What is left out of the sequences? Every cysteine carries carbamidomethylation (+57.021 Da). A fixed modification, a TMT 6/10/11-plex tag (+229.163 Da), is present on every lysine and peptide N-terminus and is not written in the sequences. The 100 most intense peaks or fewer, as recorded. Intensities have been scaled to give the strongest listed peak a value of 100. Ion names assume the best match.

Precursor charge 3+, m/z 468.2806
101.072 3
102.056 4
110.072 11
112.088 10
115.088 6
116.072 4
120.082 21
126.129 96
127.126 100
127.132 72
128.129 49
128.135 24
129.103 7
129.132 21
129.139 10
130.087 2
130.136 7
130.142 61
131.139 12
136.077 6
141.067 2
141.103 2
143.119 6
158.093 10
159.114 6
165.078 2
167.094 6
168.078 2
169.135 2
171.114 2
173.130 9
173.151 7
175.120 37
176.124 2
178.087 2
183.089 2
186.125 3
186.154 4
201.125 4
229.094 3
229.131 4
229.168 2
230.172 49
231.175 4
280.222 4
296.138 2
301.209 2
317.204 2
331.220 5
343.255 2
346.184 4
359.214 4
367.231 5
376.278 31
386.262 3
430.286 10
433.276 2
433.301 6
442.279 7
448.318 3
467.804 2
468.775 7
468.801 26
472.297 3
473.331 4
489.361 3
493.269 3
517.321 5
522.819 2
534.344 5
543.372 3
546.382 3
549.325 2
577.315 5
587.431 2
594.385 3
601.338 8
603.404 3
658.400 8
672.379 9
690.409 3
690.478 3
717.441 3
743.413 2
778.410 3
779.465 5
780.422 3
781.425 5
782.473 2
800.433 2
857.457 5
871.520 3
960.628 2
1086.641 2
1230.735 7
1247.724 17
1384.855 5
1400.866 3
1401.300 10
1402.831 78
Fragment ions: {"376.278": "y1 +K", "546.382": "y3 +VA", "603.404": "y4 +G", "522.819": "y9^2", "359.214": "b1 +E", "472.297": "b2 +I", "601.338": "b3 +E", "672.379": "b4 +A", "743.413": "b5 +A", "800.433": "b6 +G", "857.457": "b7 +G", "430.286": "y2-NH3", "331.220": "a1", "1402.831": "parent", "102.056": "E immonium", "230.172": "tag ion", "126.129": "tag reporter", "127.126": "tag reporter", "127.132": "tag reporter", "128.129": "tag reporter", "128.135": "tag reporter", "129.132": "tag reporter", "129.139": "tag reporter", "130.136": "tag reporter", "130.142": "tag reporter", "131.139": "tag reporter", "231.175": "tag ion+i"}
What it could be: {"EIEAAGGVAK": 0.90}
Modified residues: only the fixed ones
Precursor mass error: -2.4 ppm
Backbone bonds with an ion: 8 of 9
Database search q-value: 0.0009
From protein: Dihydroxy-acid dehydratase (ilvD, Q0K4J3)
Residues: 63-72
Taxon: Cupriavidus necator
Measured neutral mass: 1401.820 Da
Residues whose order the peaks leave open: V8-A9

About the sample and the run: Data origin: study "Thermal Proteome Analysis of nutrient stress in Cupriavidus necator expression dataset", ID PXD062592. The sample derives from Cupriavidus necator H16. Sample conditions: strain: H16; material: cells. enzyme=trypsin. Instrument for these spectra: Q Exactive. Fragment m/z values are singly charged equivalents where a charge could be assigned, and as recorded otherwise.